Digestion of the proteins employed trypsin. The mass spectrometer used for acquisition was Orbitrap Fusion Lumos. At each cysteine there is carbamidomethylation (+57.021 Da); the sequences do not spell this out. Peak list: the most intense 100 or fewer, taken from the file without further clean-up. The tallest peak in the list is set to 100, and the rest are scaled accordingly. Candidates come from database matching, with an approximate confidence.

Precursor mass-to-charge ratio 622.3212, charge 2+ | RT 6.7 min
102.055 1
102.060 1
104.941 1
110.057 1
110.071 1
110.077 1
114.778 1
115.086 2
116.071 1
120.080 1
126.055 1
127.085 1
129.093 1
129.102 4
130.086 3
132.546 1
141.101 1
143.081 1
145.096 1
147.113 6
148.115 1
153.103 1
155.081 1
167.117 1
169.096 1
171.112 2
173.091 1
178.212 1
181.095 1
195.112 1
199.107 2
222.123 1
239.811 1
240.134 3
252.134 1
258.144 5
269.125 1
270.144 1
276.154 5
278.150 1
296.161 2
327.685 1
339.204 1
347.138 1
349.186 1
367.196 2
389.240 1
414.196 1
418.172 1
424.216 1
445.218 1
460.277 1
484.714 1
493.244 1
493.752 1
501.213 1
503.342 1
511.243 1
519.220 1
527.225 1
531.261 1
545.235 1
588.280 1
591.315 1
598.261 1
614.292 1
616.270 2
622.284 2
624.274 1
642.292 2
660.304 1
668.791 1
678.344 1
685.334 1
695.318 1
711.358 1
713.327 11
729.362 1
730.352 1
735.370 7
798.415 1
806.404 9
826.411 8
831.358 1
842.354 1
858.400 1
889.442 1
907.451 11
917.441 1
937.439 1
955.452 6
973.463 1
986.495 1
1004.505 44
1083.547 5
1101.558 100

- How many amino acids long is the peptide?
  Residue count: 13.

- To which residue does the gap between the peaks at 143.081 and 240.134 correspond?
  The gap is 97.053, which matches proline (P), residue mass 97.053.

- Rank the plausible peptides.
    AAPPTAGSMAIEK 99%

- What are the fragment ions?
  m/z 102.055: Imm-E
m/z 115.086: a_2
m/z 129.102: y_1-H2O
m/z 130.086: y_1-NH3
m/z 141.101: internal AP-CO
m/z 143.081: b_2
m/z 145.096: internal TA-CO
m/z 147.113: y_1
m/z 148.115: y_1 iso1
m/z 155.081: internal TA-H2O
m/z 167.117: internal PP-CO
m/z 169.096: internal AP
m/z 171.112: internal PT-CO
m/z 173.091: internal TA
m/z 181.095: internal PT-H2O
m/z 195.112: internal PP
m/z 199.107: internal PT
m/z 222.123: b_3-H2O
m/z 240.134: b_3
m/z 252.134: internal PTA-H2O
m/z 258.144: y_2-H2O
m/z 270.144: internal PTA
m/z 276.154: y_2
m/z 278.150: internal PPT-H2O
m/z 296.161: internal PPT
m/z 347.138: internal AGSM
m/z 367.196: internal APPT
m/z 389.240: y_3
m/z 414.196: internal PTAGS
m/z 424.216: internal PPTAG
m/z 460.277: y_4
m/z 493.752: y_10-H2O^2+
m/z 545.235: internal PTAGSM
m/z 591.315: y_5
m/z 678.344: y_6
m/z 735.370: y_7
m/z 806.404: y_8
m/z 889.442: y_9-H2O
m/z 907.451: y_9
m/z 986.495: y_10-H2O
m/z 1004.505: y_10
m/z 1083.547: y_11-H2O
m/z 1101.558: y_11

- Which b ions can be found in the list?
  b2 and b3.